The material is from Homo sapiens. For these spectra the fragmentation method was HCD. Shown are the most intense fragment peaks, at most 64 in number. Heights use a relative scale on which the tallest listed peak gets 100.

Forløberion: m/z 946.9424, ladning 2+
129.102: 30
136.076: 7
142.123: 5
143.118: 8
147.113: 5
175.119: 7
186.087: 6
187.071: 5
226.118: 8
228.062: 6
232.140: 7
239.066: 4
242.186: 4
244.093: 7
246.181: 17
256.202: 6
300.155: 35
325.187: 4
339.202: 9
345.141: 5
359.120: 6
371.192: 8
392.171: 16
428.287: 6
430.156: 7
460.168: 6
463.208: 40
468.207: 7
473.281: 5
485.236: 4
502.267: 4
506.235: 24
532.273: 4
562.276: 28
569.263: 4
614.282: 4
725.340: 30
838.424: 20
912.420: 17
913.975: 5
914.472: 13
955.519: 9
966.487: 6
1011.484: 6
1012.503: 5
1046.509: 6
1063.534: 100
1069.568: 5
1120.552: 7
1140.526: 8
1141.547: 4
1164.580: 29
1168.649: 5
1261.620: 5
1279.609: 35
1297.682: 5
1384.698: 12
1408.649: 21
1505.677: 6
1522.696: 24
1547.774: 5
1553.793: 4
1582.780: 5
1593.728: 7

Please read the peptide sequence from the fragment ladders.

Given a precursor m/z of 946.9424 and a charge of 2+, the neutral mass equals 1891.870 Da.

Reading from the C-terminal end, the y series starts at water plus a proton (19.018):
y1 175.119: +156.101 = R
y2 232.140: +57.021 = G
y3 392.171: +160.031 = C(+57.02)
y4 463.208: +71.037 = A
y5 562.276: +99.068 = V
y6 725.340: +163.064 = Y
y7 838.424: +113.084 = L/I
y8 966.487: +128.063 = Q
y9 1063.534: +97.047 = P
y10 1164.580: +101.046 = T
y11 1279.609: +115.029 = D
y12 1408.649: +129.040 = E
y13 1522.696: +114.047 = N
y14 1593.728: +71.032 = A
Beyond the last y ion, up to the whole peptide (MH+): 299.15 = a gap (could be L/I + W, in either order)

b series, N-terminal residue first, counted from a proton (1.007):
b ion 187.071: +186.064 = a gap (could be W, or A + D, or E + G, in either order)
b ion 300.155: +113.084 = L/I
b ion 371.192: +71.037 = A
b ion 485.236: +114.044 = N
b ion 614.282: +129.046 = E

Reading, N- to C-terminus: (186.064 Da)LANEDTPQLYVAC[+57.0215]GR (unresolved stretches are given as masses). Any L could be I.

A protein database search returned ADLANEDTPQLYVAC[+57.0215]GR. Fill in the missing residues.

186.064: AD, 186.064 by calculation
Calculated mass 1891.873 Da; observed 1891.870 Da.

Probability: 0.99
Identified fragments:
mz,ion
175.119,y1
232.140,y2
392.171,y3
463.208,y4
562.276,y5
725.340,y6
838.424,y7
966.487,y8
1063.534,y9
532.273,y9²⁺
1164.580,y10
1279.609,y11
1408.649,y12
1522.696,y13
1593.728,y14
187.071,b2
300.155,b3
371.192,b4
485.236,b5
614.282,b6
1046.509,y9-NH3
1505.677,y13-NH3
468.207,b5-NH3
186.087,internal-AN
226.118,internal-PQ
244.093,internal-NE
339.202,internal-PQL
359.120,internal-NED
430.156,internal-ANED
460.168,internal-NEDT
502.267,internal-PQLY
136.076,imm. Y